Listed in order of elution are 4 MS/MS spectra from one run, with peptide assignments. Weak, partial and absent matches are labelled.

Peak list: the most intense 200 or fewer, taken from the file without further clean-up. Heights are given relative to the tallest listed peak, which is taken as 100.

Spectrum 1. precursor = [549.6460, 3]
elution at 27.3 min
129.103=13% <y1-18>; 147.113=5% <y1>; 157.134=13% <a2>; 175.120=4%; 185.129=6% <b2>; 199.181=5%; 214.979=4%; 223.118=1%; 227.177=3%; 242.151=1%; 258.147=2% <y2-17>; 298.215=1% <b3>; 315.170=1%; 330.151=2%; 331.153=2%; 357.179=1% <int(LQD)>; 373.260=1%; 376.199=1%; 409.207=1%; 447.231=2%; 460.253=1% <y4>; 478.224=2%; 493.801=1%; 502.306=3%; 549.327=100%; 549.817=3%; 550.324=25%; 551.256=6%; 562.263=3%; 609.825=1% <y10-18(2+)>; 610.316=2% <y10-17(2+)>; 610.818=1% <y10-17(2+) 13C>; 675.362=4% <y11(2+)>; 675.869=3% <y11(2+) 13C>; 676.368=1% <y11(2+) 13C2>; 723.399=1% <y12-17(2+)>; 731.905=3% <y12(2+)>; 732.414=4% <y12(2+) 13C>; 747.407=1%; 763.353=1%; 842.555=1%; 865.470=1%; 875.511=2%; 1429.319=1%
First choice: ALILQDKNKYNAQK - 90%
Chemical formula: C73H123N21O22
Measured neutral mass: 1645.916 Da

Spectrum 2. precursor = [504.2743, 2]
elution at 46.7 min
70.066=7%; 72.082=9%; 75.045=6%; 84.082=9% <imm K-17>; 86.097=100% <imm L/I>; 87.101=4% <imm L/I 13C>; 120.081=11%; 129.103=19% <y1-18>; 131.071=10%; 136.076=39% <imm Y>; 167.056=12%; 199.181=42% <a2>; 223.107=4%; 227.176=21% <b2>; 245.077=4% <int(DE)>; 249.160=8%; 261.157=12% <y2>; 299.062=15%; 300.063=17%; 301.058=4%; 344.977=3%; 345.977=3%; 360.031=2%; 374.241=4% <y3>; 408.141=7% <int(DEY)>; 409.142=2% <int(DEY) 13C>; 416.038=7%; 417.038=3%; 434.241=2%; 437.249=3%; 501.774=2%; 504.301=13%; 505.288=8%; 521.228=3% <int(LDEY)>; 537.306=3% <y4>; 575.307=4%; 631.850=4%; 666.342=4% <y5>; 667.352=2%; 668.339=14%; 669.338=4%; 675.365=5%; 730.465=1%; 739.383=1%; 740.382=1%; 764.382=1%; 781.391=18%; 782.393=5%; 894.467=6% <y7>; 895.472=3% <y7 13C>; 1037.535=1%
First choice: ILDEYINK - 95%
Chemical formula: C46H74N10O15
Measured neutral mass: 1006.534 Da

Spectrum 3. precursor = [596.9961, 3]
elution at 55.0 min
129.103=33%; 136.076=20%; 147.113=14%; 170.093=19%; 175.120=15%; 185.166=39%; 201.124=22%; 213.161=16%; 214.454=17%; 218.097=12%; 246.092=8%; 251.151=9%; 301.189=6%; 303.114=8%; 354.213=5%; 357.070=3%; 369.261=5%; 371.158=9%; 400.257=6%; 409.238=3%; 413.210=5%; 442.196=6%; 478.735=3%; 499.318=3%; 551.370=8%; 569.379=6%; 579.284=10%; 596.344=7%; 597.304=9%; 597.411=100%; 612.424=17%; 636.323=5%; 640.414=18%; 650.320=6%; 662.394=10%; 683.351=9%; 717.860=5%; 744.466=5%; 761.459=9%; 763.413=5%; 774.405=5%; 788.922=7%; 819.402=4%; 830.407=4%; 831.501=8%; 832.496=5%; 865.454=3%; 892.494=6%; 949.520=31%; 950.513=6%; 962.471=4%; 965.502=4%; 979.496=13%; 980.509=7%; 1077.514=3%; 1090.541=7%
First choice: not identified
Measured neutral mass: 1787.966 Da
A peptide near this m/z would explain some peaks: NMGMVYVVGPK/2 at m/z 597.80, with 147.113 y1, 246.092 b2, 301.189 y3, 303.114 b3, 400.257 y4, 761.459 y7, 892.494 y8, 949.520 y9

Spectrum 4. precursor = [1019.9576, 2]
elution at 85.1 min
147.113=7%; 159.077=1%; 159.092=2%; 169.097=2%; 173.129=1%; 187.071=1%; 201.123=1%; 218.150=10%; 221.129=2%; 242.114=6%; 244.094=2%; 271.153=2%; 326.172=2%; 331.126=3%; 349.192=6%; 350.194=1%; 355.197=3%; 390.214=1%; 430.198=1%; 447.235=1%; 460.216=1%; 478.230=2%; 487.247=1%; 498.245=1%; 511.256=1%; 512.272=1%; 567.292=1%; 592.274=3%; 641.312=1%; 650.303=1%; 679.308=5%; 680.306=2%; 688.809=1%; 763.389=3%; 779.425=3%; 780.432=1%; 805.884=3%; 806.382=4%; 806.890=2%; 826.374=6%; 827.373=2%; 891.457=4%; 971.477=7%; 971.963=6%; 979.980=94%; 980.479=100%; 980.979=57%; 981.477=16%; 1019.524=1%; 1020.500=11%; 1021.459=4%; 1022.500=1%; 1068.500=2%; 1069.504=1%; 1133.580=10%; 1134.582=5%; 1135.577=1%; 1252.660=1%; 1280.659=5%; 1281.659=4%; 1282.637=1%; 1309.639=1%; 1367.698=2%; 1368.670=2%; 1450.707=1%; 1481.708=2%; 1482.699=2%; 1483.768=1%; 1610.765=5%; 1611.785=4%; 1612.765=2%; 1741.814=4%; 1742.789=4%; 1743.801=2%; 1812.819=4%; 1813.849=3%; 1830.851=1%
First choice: none found
Measured neutral mass: 2037.901 Da

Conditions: Taxonomy: Plasmodium falciparum 3D7. Conditions of this sample: strain: 3D7. Proteins were proteolysed with trypsin. Mass spectrometer Q Exactive HF-X, fragmentation HCD.